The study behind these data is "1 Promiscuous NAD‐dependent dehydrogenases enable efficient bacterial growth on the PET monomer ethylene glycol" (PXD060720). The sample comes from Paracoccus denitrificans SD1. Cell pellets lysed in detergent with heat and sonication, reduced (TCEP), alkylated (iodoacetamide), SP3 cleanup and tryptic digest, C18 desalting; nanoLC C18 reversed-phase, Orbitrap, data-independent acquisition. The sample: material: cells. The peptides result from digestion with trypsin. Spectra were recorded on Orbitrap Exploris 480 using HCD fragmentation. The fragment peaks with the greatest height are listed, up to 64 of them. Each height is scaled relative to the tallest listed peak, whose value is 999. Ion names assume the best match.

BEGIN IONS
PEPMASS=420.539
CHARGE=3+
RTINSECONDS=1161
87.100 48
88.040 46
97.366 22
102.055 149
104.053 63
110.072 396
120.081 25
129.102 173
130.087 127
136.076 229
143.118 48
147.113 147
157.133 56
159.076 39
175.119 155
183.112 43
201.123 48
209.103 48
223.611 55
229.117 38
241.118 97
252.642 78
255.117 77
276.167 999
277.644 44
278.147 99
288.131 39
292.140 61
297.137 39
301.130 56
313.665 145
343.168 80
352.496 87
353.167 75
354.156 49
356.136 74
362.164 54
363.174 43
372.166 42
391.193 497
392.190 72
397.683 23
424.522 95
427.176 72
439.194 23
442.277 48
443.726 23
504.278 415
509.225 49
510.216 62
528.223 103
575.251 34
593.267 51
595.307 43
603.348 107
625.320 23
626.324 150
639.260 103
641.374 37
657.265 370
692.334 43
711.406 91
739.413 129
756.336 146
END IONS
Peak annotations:
175.12: y1 +R
276.17: y2 +T
391.19: y3 +D
504.28: y4 +L
252.64: y4++
603.35: y5 +V
356.14: b3 +M[+15.9949]AH
427.18: b4 +A
528.22: b5 +T
657.27: b6 +E
756.34: b7 +V
292.14: b3-CH4SO
510.22: b5-H2O
593.27: b6-CH4SO
639.26: b6-H2O
692.33: b7-CH4SO
201.12: internal EV-CO
209.10: internal AH
229.12: internal EV
439.19: internal HATE
88.04: D immonium
102.06: E immonium
104.05: M immonium
110.07: H immonium
Top candidate: M[+15.9949]AHATEVLDTR
Confidence in the match: very strong
Other possibilities: none close
Modifications: oxidation on M1; Formula: C51H86N16O19S; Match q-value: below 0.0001; From protein: Malate dehydrogenase (Oxaloacetate-decarboxylating) (NADP(+)), Phosphate acetyltransferase (Pden_0848, A1B0B6); Location: 652-662; Organism: Paracoccus denitrificans; Neutral mass: 1258.595 Da